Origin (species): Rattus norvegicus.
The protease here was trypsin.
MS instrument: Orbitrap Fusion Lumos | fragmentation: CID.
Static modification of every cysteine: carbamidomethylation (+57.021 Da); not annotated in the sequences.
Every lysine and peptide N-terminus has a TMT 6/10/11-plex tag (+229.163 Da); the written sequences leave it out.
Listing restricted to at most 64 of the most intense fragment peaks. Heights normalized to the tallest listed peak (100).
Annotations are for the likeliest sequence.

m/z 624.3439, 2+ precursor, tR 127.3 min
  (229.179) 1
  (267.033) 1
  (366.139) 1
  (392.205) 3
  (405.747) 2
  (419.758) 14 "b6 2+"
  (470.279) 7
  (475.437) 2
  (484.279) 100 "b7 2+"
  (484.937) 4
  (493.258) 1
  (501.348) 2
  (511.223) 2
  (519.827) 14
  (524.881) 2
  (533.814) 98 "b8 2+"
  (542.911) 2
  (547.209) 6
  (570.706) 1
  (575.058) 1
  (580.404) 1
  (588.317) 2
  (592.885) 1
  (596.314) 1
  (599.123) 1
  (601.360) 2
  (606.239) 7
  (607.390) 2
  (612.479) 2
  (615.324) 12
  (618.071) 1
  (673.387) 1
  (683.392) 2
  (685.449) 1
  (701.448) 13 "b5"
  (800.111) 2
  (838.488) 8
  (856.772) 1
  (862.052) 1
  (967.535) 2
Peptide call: TGLSIHEVY
Confidence in the match: 0.90
Modified residues: only the fixed ones | Precursor error: -2.2 ppm | Intensity explained: 69% | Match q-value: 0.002 | From protein: medium-chain acyl-CoA ligase (Acsm1, A0A0G2K125) | Residues: 439-447 | Species: Rattus norvegicus | Stretches of unproven order: T1-I5